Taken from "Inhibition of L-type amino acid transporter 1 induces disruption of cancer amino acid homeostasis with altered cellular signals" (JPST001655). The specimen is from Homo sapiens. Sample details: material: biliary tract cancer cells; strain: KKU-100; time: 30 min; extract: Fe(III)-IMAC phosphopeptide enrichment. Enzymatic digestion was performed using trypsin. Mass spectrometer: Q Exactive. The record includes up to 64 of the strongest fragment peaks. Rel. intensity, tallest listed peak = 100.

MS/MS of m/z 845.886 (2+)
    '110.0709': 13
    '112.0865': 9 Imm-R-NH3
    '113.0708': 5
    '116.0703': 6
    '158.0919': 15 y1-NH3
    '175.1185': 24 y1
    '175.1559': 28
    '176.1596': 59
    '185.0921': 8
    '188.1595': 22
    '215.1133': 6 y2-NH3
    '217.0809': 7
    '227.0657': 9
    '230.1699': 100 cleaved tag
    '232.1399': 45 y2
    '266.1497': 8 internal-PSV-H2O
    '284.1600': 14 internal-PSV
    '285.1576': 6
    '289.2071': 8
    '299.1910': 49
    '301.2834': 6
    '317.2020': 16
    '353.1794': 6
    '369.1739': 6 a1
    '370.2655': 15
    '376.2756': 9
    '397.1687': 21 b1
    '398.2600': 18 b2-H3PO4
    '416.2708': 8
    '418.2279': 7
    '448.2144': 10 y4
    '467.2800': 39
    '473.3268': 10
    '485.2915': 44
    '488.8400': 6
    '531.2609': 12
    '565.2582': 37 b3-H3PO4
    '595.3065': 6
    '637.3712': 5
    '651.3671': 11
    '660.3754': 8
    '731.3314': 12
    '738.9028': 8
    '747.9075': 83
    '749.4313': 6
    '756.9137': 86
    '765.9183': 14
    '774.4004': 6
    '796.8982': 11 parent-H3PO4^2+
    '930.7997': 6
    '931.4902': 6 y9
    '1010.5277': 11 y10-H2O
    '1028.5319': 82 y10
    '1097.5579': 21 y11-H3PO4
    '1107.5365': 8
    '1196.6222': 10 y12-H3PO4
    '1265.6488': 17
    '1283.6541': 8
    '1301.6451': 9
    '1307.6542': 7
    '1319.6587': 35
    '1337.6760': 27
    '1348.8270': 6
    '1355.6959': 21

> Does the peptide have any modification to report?
Yes, modified as follows: a TMT 6/10/11-plex tag on the N-terminus, phosphorylation on S1 and phosphorylation on S3.

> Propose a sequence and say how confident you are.
(+229.16)-S(+79.97)VS(+79.97)PSPSVLSEGR
ID confidence: 95%
Runners-up: none

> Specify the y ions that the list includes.
y1, y2, y4, y9 and y10.

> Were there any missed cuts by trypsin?
Zero.

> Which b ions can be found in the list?
b1.

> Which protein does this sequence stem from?
Calcium-dependent secretion activator 2 (CADPS2, Q86UW7), residues 56 to 68.